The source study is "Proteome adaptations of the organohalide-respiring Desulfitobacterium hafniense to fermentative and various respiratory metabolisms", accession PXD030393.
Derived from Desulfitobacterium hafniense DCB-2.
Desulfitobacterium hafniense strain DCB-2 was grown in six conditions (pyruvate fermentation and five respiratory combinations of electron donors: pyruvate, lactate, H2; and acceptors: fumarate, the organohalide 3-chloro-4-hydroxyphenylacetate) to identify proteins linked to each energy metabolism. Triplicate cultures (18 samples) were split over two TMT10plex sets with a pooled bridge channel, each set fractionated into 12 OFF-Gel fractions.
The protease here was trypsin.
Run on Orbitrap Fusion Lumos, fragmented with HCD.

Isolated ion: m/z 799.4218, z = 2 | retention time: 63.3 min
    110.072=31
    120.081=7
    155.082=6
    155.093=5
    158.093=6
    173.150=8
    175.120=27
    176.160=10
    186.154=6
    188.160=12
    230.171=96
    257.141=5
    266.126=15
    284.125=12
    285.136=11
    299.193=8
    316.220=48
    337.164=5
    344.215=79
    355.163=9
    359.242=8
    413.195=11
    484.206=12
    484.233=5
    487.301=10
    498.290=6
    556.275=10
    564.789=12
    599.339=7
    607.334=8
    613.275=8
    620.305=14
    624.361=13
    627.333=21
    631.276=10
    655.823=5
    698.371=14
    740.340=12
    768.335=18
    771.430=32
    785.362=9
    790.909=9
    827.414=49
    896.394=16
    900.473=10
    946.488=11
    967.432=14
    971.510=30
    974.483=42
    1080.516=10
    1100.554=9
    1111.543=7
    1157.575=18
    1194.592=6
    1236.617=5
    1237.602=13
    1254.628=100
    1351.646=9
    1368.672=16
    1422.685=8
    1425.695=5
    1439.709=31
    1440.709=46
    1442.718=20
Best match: [+229.1629]-NPGEAEFHQALR, 99%
Mods: a TMT 6/10/11-plex tag on the N-terminus | Calculated monoisotopic mass: 1596.8211 Da | Share of listed intensity explained: 75% | Bonds covered: 11 of 11 | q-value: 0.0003 | Source protein: Glutamate dehydrogenase (Dhaf_4852, B8G0B1) | Location: 15-26 | Species: Desulfitobacterium hafniense | Residues the ladder does not order: none
Assigned peaks: 110.072 [imm H], 120.081 [imm F], 155.082 [internal PG], 158.093 [y1-17], 175.120 [y1], 230.171 [intact tag], 257.141 [internal FH-28], 266.126 [internal HQ], 284.125 [internal PGE], 285.136 [internal FH], 316.220 [a1], 337.164 [internal HQA], 344.215 [b1], 355.163 [internal PGEA], 359.242 [y3], 413.195 [internal FHQ], 484.206 [internal PGEAE], 484.233 [internal FHQA], 487.301 [y4], 498.290 [b3], 556.275 [b8^2+], 599.339 [a4], 607.334 [y5-17], 620.305 [b9^2+], 624.361 [y5], 627.333 [b4], 631.276 [internal PGEAEF], 655.823 [b10^2+], 698.371 [b5], 771.430 [y6], 790.909 [parent-17^2+], 827.414 [b6], 900.473 [y7], 946.488 [a7], 971.510 [y8], 974.483 [b7], 1100.554 [y9], 1111.543 [b8], 1157.575 [y10], 1236.617 [y11-18], 1237.602 [y11-17], 1254.628 [y11]